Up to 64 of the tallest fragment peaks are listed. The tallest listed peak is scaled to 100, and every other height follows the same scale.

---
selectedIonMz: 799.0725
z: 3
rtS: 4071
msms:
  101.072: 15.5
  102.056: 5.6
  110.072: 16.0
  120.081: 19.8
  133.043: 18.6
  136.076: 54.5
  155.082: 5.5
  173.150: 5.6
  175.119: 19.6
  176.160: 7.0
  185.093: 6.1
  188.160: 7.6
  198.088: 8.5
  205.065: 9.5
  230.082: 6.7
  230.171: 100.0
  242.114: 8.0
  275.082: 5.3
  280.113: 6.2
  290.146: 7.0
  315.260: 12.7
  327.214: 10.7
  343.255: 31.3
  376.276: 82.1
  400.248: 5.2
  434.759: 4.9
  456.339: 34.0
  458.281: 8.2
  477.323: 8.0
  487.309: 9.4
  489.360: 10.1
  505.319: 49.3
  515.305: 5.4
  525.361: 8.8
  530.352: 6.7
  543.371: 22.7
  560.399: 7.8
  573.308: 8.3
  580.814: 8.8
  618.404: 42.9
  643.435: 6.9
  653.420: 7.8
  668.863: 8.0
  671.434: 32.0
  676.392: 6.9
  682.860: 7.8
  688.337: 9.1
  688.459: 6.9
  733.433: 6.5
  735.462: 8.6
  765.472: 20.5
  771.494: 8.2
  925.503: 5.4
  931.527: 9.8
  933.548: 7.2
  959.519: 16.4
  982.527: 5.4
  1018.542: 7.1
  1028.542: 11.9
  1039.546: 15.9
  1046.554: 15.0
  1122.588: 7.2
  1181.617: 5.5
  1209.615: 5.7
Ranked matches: {"(+229.16)-LLSQQC(+57.02)SYM(+15.99)GGC(+57.02)FLEK(+229.16)": 0.99}
Theoretical neutral mass: 2394.1788 Da | Error: +7.1 ppm | Matched intensity: 72% | Bonds covered: 14 of 15 | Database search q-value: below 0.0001 | Organism: Mus musculus
Fragment assignments: [(101.07, "Q immonium"), (102.06, "E immonium"), (120.08, "F immonium"), (133.04, "C(cam) immonium"), (136.08, "Y immonium"), (205.07, "int M(+15.99)G"), (230.17, "whole tag"), (275.08, "int GGC(+57.02)"), (315.26, "a1+"), (343.26, "b1+"), (376.28, "y1+"), (456.34, "b2+"), (487.31, "y2-H2O+"), (505.32, "y2+"), (525.36, "b3-H2O+"), (543.37, "b3+"), (618.40, "y3+"), (643.44, "a4+"), (653.42, "b4-H2O+"), (671.43, "b4+"), (765.47, "y4+"), (925.50, "y5+"), (931.53, "a6+"), (959.52, "b6+"), (982.53, "y6+"), (1028.54, "b7-H2O+"), (1039.55, "y7+"), (1046.55, "b7+"), (1122.59, "y8-CH4SO+"), (1181.62, "a8+"), (1209.62, "b8+")]

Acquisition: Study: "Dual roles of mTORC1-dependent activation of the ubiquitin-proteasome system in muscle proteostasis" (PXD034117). Origin (species): Mus musculus. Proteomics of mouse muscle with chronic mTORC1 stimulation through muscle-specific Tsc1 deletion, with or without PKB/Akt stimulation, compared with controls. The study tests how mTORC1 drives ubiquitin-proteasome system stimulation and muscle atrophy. Sample conditions: material: skeletal muscle. Peptides were generated by digestion with trypsin. Recorded on Q Exactive HF.